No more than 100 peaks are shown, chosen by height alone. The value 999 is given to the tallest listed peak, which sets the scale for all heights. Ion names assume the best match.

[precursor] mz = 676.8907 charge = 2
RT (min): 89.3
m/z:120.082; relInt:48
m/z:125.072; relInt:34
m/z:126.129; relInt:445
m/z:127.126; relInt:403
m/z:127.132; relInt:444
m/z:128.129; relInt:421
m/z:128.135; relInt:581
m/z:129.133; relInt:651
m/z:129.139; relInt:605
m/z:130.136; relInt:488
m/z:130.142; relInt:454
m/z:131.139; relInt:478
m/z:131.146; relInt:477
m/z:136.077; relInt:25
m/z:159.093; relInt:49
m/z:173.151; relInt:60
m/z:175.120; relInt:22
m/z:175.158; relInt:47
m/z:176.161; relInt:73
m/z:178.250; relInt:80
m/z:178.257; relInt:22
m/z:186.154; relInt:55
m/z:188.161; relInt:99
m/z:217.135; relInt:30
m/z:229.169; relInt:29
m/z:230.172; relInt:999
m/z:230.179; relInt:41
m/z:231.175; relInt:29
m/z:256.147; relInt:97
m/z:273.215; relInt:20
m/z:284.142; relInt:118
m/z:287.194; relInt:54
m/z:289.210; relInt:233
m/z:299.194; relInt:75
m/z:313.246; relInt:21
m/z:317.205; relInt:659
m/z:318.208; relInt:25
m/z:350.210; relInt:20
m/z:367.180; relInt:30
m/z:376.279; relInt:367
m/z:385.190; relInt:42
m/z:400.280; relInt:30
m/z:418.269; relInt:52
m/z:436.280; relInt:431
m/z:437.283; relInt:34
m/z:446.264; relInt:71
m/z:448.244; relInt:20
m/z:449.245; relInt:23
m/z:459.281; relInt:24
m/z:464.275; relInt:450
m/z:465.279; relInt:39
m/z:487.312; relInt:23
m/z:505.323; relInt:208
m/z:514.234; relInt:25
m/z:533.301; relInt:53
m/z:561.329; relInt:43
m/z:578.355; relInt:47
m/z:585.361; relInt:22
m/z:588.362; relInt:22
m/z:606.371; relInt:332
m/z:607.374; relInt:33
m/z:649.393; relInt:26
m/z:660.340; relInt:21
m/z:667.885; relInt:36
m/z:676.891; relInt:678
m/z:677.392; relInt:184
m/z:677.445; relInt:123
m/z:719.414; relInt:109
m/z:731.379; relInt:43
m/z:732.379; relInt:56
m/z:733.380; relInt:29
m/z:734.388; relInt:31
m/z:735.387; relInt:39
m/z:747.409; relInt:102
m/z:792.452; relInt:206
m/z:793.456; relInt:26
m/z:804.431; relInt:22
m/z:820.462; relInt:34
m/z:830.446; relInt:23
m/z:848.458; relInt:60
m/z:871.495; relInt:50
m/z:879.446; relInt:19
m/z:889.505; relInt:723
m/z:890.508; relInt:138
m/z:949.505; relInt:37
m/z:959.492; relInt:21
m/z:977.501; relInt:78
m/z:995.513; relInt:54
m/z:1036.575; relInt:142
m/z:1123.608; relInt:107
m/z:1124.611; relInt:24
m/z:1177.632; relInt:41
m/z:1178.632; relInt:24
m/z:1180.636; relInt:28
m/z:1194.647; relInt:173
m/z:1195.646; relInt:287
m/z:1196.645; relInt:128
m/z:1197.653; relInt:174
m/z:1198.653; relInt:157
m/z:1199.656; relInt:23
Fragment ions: [(376.279, "y1"), (505.323, "y2"), (606.371, "y3"), (792.452, "y4"), (889.505, "y5"), (1036.575, "y6"), (317.205, "b1"), (464.275, "b2"), (561.329, "b3"), (747.409, "b4"), (848.458, "b5"), (977.501, "b6"), (487.312, "y2-18"), (588.362, "y3-18"), (871.495, "y5-18"), (446.264, "b2-18"), (830.446, "b5-18"), (959.492, "b6-18"), (289.210, "a1"), (436.280, "a2"), (719.414, "a4"), (820.462, "a5"), (949.505, "a6"), (667.885, "precursor-18^2"), (676.891, "precursor^2"), (256.147, "int(PW-28)"), (284.142, "int(PW)"), (367.180, "int(PWT-18)"), (385.190, "int(PWT)"), (514.234, "int(PWTE)"), (120.082, "imm F"), (159.093, "imm W"), (230.172, "whole tag"), (126.129, "tag reporter"), (127.126, "tag reporter"), (127.132, "tag reporter"), (128.129, "tag reporter"), (128.135, "tag reporter"), (129.133, "tag reporter"), (129.139, "tag reporter"), (130.136, "tag reporter"), (130.142, "tag reporter"), (131.139, "tag reporter"), (131.146, "tag reporter"), (231.175, "whole tag+i"), (318.208, "b1+i"), (437.283, "a2+i"), (465.279, "b2+i"), (607.374, "y3+i"), (677.392, "precursor^2+i"), (793.456, "y4+i"), (890.508, "y5+i")]
Best hit: [+229.1629]-SFPWTEK[+229.1629]
Confidence: 0.99
Not ruled out: none in contention
Formula: C59[13C]8H99N11[15N]2O16 | Monoisotopic mass: 1351.7542 Da | Error: +9.4 ppm | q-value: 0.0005 | Protein match: phospholipase D (Dhaf_2987, B8FYT7) | Position in protein: 143-149 | Neutral mass: 1351.767 Da | Cleavage: one end was not made by the enzyme

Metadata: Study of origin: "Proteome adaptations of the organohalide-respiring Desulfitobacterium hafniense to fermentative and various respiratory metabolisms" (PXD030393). The sample was obtained from Desulfitobacterium hafniense DCB-2. Sample details: strain: DCB-2; material: cells; extract: OFF-Gel peptide fraction; fraction: 07. Digest: trypsin. Instrument used: Orbitrap Fusion Lumos. Fragmentation used: HCD.